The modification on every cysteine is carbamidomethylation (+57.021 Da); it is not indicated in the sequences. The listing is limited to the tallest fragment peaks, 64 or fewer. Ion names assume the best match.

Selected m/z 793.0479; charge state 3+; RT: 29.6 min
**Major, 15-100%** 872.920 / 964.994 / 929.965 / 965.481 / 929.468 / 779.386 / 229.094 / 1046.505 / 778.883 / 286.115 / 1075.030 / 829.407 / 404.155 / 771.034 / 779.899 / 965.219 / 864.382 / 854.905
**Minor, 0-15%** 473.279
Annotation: y5+ (473.279), y14++ (778.883), y15++ +T (829.407), y16++ +S (872.920), y17++ +I (929.468), y18++ +A (964.994), y19++ +Y (1046.505), y20++ +G (1075.030), b2+ +NN (229.094), b3+ +G (286.115), y14++ 13C (779.386), y17++ 13C (929.965)
First choice: NNGYAISTPTHEQYRGDGVAAR
Confidence: probable, 90%
PTMs: none
Molecular formula: C100H153N33O35
Calculated mass: 2376.1207 Da
Intensity explained: 77%

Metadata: enzyme=trypsin. Mass spectrometer: Q Exactive HF.